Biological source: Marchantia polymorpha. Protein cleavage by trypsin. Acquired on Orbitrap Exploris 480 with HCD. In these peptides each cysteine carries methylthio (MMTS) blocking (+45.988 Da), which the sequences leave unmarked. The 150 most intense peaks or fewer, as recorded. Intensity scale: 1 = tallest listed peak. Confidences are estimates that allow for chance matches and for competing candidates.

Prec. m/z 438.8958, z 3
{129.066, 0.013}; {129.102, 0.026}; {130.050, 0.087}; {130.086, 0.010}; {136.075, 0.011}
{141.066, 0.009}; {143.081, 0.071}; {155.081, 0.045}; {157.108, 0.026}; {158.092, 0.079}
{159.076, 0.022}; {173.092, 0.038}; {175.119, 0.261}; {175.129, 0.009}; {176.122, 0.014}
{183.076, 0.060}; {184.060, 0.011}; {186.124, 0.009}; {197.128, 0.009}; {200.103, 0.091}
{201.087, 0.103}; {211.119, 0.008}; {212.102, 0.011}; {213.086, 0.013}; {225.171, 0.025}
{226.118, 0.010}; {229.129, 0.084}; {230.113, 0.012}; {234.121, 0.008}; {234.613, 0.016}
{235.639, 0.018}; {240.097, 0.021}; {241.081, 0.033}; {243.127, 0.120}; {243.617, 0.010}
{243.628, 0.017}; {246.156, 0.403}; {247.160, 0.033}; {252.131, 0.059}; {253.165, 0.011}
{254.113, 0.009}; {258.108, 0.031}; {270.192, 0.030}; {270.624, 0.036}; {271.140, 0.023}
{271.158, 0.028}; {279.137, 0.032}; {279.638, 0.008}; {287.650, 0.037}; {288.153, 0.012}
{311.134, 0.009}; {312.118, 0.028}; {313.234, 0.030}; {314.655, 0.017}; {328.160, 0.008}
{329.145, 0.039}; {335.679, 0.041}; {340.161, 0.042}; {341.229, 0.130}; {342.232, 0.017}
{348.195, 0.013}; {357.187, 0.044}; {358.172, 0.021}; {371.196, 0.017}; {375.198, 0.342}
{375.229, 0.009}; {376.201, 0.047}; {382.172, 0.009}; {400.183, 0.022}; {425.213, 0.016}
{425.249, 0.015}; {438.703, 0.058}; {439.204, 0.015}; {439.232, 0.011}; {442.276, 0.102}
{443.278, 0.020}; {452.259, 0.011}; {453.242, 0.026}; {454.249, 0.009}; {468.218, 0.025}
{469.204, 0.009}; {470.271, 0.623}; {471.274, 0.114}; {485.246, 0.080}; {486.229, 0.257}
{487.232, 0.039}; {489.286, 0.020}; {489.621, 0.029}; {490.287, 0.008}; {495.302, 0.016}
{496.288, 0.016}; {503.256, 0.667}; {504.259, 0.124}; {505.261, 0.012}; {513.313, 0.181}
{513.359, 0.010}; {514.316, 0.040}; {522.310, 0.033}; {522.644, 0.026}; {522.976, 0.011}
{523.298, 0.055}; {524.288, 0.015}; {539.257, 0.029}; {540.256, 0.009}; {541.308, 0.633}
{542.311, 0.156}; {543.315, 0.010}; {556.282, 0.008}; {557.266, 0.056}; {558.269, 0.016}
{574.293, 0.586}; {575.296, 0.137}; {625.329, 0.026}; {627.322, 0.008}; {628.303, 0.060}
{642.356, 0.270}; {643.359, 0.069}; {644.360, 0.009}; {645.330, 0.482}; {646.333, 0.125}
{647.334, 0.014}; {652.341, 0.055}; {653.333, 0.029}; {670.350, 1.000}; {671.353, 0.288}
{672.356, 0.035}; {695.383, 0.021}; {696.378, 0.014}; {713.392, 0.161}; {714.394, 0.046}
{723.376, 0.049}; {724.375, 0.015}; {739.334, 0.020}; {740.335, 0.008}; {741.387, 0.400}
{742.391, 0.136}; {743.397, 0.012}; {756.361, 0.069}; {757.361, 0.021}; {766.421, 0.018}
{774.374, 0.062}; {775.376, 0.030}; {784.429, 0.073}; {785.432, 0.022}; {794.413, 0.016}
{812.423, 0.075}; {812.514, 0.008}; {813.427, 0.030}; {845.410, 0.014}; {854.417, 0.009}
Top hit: RLAEAEAAQEAR
Probability: 99%
Chemical formula: C53H91N19O20 | Theoretical neutral mass: 1313.6688 Da | Intensity explained: 91% | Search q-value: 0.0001 | Order not fixed by the main ion series: R1-L2
Assigned peaks:
| m/z | ion |
|---|---|
| 143.081 | internal AA |
| 157.108 | y(1)-H2O |
| 158.092 | y(1)-NH3 |
| 173.092 | internal AE-CO |
| 175.119 | y(1) |
| 176.122 | y(1) 13C |
| 183.076 | internal AE-H2O |
| 200.103 | internal AQ |
| 201.087 | internal AE |
| 229.129 | y(2)-NH3 |
| 230.113 | internal QE-CO |
| 235.639 | b(4)++ |
| 240.097 | internal QE-H2O |
| 243.127 | y(4)-H2O++ |
| 243.617 | y(4)-NH3++ |
| 243.628 | y(4)-H2O++ 13C |
| 246.156 | y(2) |
| 247.160 | y(2) 13C |
| 252.131 | y(4)++ |
| 253.165 | b(2)-NH3 |
| 258.108 | internal QE |
| 270.192 | b(2) |
| 271.140 | internal AAQ |
| 271.158 | b(5)++ |
| 279.137 | y(5)-NH3++ |
| 279.638 | y(5)-NH3++ 13C |
| 287.650 | y(5)++ |
| 288.153 | y(5)++ 13C |
| 311.134 | internal AQE-H2O |
| 313.234 | a(3) |
| 314.655 | y(6)-NH3++ |
| 329.145 | internal AQE |
| 335.679 | b(6)++ |
| 341.229 | b(3) |
| 342.232 | b(3) 13C |
| 357.187 | y(3)-H2O |
| 358.172 | y(3)-NH3 |
| 371.196 | b(7)++ |
| 375.198 | y(3) |
| 376.201 | y(3) 13C |
| 400.183 | internal EAAQ |
| 442.276 | a(4) |
| 443.278 | a(4) 13C |
| 452.259 | b(4)-H2O |
| 453.242 | b(4)-NH3 |
| 454.249 | b(4)-NH3 13C |
| 470.271 | b(4) |
| 471.274 | b(4) 13C |
| 485.246 | y(4)-H2O |
| 486.229 | y(4)-NH3 |
| 487.232 | y(4)-NH3 13C |
| 503.256 | y(4) |
| 504.259 | y(4) 13C |
| 505.261 | y(4) 13C2 |
| 513.313 | a(5) |
| 514.316 | a(5) 13C |
| 523.298 | b(5)-H2O |
| 541.308 | b(5) |
| 542.311 | b(5) 13C |
| 543.315 | b(5) 13C2 |
| 556.282 | y(5)-H2O |
| 557.266 | y(5)-NH3 |
| 558.269 | y(5)-NH3 13C |
| 574.293 | y(5) |
| 575.296 | y(5) 13C |
| 627.322 | y(6)-H2O |
| 628.303 | y(6)-NH3 |
| 642.356 | a(6) |
| 643.359 | a(6) 13C |
| 644.360 | a(6) 13C2 |
| 645.330 | y(6) |
| 646.333 | y(6) 13C |
| 647.334 | y(6) 13C2 |
| 652.341 | b(6)-H2O |
| 670.350 | b(6) |
| 671.353 | b(6) 13C |
| 672.356 | b(6) 13C2 |
| 713.392 | a(7) |
| 714.394 | a(7) 13C |
| 723.376 | b(7)-H2O |
| 724.375 | b(7)-H2O 13C |
| 741.387 | b(7) |
| 742.391 | b(7) 13C |
| 743.397 | b(7) 13C2 |
| 756.361 | y(7)-H2O |
| 757.361 | y(7)-H2O 13C |
| 774.374 | y(7) |
| 775.376 | y(7) 13C |
| 784.429 | a(8) |
| 785.432 | a(8) 13C |
| 794.413 | b(8)-H2O |
| 812.423 | b(8) |
| 813.427 | b(8) 13C |
| 845.410 | y(8) |